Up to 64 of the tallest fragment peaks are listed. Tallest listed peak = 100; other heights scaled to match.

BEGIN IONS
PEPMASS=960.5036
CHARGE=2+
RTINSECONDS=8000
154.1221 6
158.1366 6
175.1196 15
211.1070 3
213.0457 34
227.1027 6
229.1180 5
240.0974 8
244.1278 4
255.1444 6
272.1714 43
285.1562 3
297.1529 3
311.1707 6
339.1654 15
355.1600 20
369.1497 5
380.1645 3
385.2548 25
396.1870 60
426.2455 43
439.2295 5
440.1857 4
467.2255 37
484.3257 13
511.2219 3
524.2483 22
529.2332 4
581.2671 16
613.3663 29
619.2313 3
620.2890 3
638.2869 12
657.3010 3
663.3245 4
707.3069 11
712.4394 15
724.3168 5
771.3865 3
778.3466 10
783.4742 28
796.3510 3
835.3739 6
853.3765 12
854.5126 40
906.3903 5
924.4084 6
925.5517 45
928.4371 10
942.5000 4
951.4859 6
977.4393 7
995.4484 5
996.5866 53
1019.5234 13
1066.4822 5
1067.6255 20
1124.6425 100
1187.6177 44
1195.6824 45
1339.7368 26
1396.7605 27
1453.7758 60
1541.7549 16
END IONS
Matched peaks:
175.1196: y1
211.1070: internal-VE-H2O
229.1180: internal-VE
240.0974: b2
255.1444: y2-NH3
272.1714: y2
285.1562: internal-QVG
311.1707: a3
339.1654: b3
385.2548: y3
396.1870: b4
439.2295: a5
467.2255: b5
484.3257: y4
524.2483: b6
581.2671: b7
613.3663: y5
620.2890: b8-H2O
638.2869: b8
707.3069: b9-H2O
712.4394: y6
778.3466: b10-H2O
783.4742: y7
796.3510: b10
835.3739: b11-H2O
853.3765: b11
854.5126: y8
906.3903: b12-H2O
924.4084: b12
925.5517: y9
951.4859: precursor-H2O²⁺
977.4393: b13-H2O
995.4484: b13
996.5866: y10
1066.4822: b14
1067.6255: y11
1124.6425: y12
1195.6824: y13
1339.7368: y15
1396.7605: y16
1453.7758: y17
Shortlist: {"[Gln->pyro-Glu]-QQVGAGGGSAGAAAAAVEVLPR": "99%"}
Modifications: cyclisation to pyroglutamate on the N-terminus
Chemical formula: C81H134N26O28
Monoisotopic mass: 1918.9861 Da
Mass error: +3.4 ppm
Explained intensity: 78%
Bond coverage: 20 of 21
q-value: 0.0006
Protein: Disease resistance R13L4/SHOC-2-like LRR domain-containing protein (CHLRE_06g311750v5, A0A2K3DRQ9)
Position in protein: 424-445
Protein's organism: Chlamydomonas reinhardtii
Order taken from the database: Q1-Q2

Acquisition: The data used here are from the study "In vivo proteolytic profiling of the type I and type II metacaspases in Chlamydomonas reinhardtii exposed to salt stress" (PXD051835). The biological source of the sample is Chlamydomonas reinhardtii. Cell lysis, protein N-termini and lysines butyrylated with light (wild type) or heavy 13C4 (mutant) NHS-butyrate, 1:1 mixing, ArgC-like trypsin digestion, SCX N-terminal peptide enrichment, methionine oxidation; nanoLC C18, Q Exactive HF DDA top-8. Cleavage enzyme: trypsin. Instrument | Q Exactive HF.